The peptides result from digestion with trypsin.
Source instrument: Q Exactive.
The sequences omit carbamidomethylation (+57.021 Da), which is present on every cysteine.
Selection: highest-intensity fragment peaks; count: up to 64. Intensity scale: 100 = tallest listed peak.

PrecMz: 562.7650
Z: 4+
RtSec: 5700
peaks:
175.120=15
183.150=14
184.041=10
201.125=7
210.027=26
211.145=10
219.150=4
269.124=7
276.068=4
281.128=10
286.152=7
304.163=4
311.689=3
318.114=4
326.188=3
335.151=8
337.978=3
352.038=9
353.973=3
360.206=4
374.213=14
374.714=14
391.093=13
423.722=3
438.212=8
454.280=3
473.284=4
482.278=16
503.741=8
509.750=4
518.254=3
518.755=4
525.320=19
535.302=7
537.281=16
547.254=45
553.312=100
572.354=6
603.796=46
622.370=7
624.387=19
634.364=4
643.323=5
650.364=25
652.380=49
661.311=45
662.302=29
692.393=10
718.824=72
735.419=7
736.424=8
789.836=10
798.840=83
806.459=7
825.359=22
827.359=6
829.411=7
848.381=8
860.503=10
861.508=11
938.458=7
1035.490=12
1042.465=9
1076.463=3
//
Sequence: ERPVAVCDDISCWSQNRR [near certain, 99%]
Modifications: only the fixed ones; Calculated monoisotopic mass: 2247.0273 Da; Bond coverage: 11 of 17; Neutral mass: 2247.031 Da
Peak assignments: y(1)+ (175.120); y(6)++ (423.722); y(7)++ (503.741); y(8)++ (547.254); y(9)++ (603.796); y(10)++ (661.311); y(11)++ (718.824); y(12)++ (798.840); y(13)++ (848.381); b(2)+ (286.152); b(4)+ (482.278); b(5)+ (553.312); b(6)+ (652.380); b(9)+ (1042.465); y(6)-NH3+ (829.411); y(12)-H2O++ (789.836); b(2)-NH3+ (269.124); b(5)-H2O+ (535.302); b(6)-H2O+ (634.364); a(4)+ (454.280); a(5)+ (525.320); a(6)+ (624.387); internal-IS (201.125); internal-CD (276.068); internal-CDD (391.093)
Probable co-eluting peptide: KGDHVIPLYTPECR (3+, m/z 562.29): y(2)+ (335.151); b(4)+ (438.212); b(5)+ (537.281); b(6)+ (650.364); y(6)+ (825.359); b(8)+ (860.503)